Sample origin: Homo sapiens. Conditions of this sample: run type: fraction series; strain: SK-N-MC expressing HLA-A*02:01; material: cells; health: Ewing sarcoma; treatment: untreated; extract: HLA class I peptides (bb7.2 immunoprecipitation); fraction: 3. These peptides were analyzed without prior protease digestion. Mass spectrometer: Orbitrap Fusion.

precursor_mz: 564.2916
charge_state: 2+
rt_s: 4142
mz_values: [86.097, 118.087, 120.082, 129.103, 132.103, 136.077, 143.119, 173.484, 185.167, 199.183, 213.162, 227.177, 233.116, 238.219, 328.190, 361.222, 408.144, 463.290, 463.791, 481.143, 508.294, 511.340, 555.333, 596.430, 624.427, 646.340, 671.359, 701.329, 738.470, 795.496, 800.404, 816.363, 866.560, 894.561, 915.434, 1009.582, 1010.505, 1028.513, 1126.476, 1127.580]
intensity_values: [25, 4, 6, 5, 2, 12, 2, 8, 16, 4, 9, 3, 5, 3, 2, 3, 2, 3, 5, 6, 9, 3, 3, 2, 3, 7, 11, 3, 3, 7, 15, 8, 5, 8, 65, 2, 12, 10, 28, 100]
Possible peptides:
1. VLDEYFSRV, secure
Modified residues: none | Formula: C52H78N12O16 | Calculated monoisotopic mass: 1126.5659 Da | Backbone bonds with an ion: 7 of 8 | Source protein: AP-4 complex subunit sigma-1 (AP4S1, Q9Y587) | Location: 90-98
Matched peaks: y1 118.087; y3 361.222; y4 508.294; y5 671.359; y6 800.404; y7 915.434; y8 1028.513; b2 213.162; b3 328.190; b8 1010.505; a2 185.167; precursor 1127.580; int(DEY) 408.144; Imm-L/I 86.097; Imm-F 120.082; Imm-Y 136.077